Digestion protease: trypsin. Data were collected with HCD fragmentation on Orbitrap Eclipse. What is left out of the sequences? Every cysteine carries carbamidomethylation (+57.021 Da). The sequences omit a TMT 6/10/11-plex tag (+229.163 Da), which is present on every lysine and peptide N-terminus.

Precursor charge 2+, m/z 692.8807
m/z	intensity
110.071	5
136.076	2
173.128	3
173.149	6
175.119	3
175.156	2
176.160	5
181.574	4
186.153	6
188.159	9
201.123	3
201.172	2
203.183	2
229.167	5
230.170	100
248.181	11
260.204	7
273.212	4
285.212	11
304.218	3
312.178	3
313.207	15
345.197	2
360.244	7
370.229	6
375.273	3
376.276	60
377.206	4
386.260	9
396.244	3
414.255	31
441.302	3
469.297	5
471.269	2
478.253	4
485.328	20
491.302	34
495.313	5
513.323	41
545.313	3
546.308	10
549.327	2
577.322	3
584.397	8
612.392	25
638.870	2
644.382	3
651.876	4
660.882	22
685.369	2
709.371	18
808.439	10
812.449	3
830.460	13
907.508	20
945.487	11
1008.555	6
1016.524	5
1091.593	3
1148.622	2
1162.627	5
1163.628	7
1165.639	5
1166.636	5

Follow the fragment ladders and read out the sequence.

Precursor m/z 692.8807, charge 2+, neutral mass 1383.747 Da.

y-ion ladder, read starting at the C-terminus, from H2O plus a proton (19.018):
y1 376.276: +357.258 = K(+229.16)
y2 491.302: +115.026 = D
y? 709.371: +218.069 = a gap (could be A + M(+15.99), or M + S, in either order)
y? 808.439: +99.068 = V
y? 907.508: +99.069 = V
y? 1008.555: +101.047 = T
Step from the final y ion to the whole peptide (MH+): 376.20 = M(+15.99) with the terminal +229.16

Reading from the N-terminal end, the b series starts at a proton (1.007):
b1 377.206: +376.199 = M(+15.99) with the terminal +229.16
b2 478.253: +101.047 = T
b3 577.322: +99.069 = V

Combined: M(ox)TVV<218.069>DK. These steps give only the mass of each gap.

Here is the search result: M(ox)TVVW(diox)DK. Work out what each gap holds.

218.069 Da is W(diox), whose residues add up to 218.069.
The peptide's calculated mass is 1383.747 Da.

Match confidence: highly likely
Fragment ions:
- 230.17: intact tag
- 376.28: y1
- 377.21: b1
- 414.26: b2-64
- 478.25: b2
- 491.30: y2
- 513.32: b3-64
- 549.33: a3
- 577.32: b3
- 612.39: b4-64
- 660.88: parent-64^2
- 709.37: y3
- 808.44: y4
- 830.46: b5-64
- 907.51: y5
- 945.49: b6-64
- 1008.56: y6